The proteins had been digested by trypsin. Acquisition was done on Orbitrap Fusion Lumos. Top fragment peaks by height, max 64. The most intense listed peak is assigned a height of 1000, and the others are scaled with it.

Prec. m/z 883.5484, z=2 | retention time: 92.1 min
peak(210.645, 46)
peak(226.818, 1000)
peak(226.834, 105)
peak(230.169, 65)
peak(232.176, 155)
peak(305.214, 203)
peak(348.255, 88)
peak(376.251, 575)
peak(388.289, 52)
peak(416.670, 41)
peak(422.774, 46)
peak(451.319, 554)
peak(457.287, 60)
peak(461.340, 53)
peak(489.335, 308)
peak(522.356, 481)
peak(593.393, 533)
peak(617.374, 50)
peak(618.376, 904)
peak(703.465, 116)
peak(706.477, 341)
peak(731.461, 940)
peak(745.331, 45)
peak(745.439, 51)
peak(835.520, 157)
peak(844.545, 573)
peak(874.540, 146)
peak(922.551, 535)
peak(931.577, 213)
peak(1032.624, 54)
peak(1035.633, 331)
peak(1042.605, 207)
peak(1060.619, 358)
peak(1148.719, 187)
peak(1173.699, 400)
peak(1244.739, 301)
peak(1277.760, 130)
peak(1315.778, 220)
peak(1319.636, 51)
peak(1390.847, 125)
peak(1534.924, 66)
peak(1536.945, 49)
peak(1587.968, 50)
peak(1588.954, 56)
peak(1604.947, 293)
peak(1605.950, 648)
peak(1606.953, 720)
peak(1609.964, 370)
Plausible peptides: {"[+304.2071]-ALEIISELAAK[+304.2071]": 0.99}
Mods: a TMTpro tag on the N-terminus and a TMTpro tag on K11; Elemental formula: C68[13C]14H142N14[15N]4O23; Calculated mass: 1765.0846 Da; Precursor error: -1.3 ppm; Share of listed intensity explained: 69%; Bond coverage: 10 of 10; Neutral mass: 1765.082 Da; Residues the ladder does not order: none
Annotation: whole tag at 305.214, a1 at 348.255, b1 at 376.251, y1 at 451.319, a2 at 461.340, b2 at 489.335, y2 at 522.356, y3 at 593.393, b3 at 618.376, a4 at 703.465, y4 at 706.477, b4 at 731.461, y5 at 835.520, b5 at 844.545, precursor-H2O²⁺ at 874.540, y6 at 922.551, b6 at 931.577, a7 at 1032.624, y7 at 1035.633, b7-H2O at 1042.605, b7 at 1060.619, y8 at 1148.719, b8 at 1173.699, b9 at 1244.739, y9 at 1277.760, b10 at 1315.778, y10 at 1390.847